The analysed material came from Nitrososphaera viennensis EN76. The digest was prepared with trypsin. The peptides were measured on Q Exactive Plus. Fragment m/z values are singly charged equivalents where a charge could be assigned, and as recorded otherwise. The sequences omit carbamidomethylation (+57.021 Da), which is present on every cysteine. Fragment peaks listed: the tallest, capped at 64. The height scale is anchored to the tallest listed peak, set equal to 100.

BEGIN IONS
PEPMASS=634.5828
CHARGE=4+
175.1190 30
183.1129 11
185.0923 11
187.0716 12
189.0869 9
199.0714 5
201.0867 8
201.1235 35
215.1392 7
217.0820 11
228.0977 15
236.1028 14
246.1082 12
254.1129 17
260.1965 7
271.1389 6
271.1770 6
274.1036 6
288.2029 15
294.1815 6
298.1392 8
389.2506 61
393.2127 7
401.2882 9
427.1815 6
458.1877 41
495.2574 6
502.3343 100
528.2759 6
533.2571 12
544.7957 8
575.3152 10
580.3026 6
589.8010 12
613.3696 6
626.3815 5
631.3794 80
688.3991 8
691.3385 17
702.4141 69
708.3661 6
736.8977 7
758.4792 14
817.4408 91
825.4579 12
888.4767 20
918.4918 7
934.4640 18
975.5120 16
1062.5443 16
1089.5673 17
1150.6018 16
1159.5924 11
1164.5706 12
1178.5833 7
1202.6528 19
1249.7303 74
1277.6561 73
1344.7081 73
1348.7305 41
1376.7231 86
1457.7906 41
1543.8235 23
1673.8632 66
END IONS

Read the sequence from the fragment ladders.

Converting the precursor at m/z 634.5828 (4+) to neutral mass gives 2534.302 Da.

y ladder, read from the C-terminal end, beginning with water plus a proton (19.018):
y1 175.1190: +156.1012 = R
y2 288.2029: +113.0839 = L/I
y3 389.2506: +101.0477 = T
y4 502.3343: +113.0837 = L/I
y5 631.3794: +129.0451 = E
y6 702.4141: +71.0347 = A
y7 817.4408: +115.0267 = D
y8 888.4767: +71.0359 = A
y9 975.5120: +87.0353 = S
y10 1062.5443: +87.0323 = S
y11 1159.5924: +97.0481 = P
From the last y ion up to MH+: 1375.72 = a gap, not read here

b ladder from the N-terminus, baseline proton = 1.007:
b ion 528.2759: +527.2686 = a gap, not read here
b ion 691.3385: +163.0626 = Y
b ion 934.4640: +243.1255 = a gap that could be D + K, or R + S
b ion 1178.5833: +244.1193 = a gap that could be F + P, or L/I + M
b ion 1277.6561: +99.0728 = V
b ion 1376.7231: +99.0670 = V

Together the steps give [gap 527.2686]Y[gap 243.1255][gap 244.1193]VVPSSADAELTLR, with each open stretch written as its mass. L is written for L/I.

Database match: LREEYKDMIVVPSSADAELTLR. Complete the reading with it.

LREE accounts for the 527.2686 gap (calc. 527.270).
KD accounts for the 243.1255 gap (calc. 243.122).
MI accounts for the 244.1193 gap (calc. 244.125).
The peptide's calculated mass is 2534.305 Da.

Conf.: 99%
Explained peaks:
175.1190  y1+
288.2029  y2+
389.2506  y3+
502.3343  y4+
631.3794  y5+
702.4141  y6+
817.4408  y7+
888.4767  y8+
975.5120  y9+
1062.5443  y10+
1159.5924  y11+
580.3026  y11++
528.2759  b4+
691.3385  b5+
934.4640  b7+
533.2571  b8++
1178.5833  b9+
589.8010  b9++
1277.6561  b10+
1376.7231  b11+
271.1770  y2-NH3+
613.3696  y5-H2O+
1348.7305  a11+
185.0923  PS internal
187.0716  AD internal
201.0867  AE internal
215.1392  LT internal
228.0977  SSA-H2O internal
246.1082  SSA internal
274.1036  SAD internal
458.1877  PSSAD internal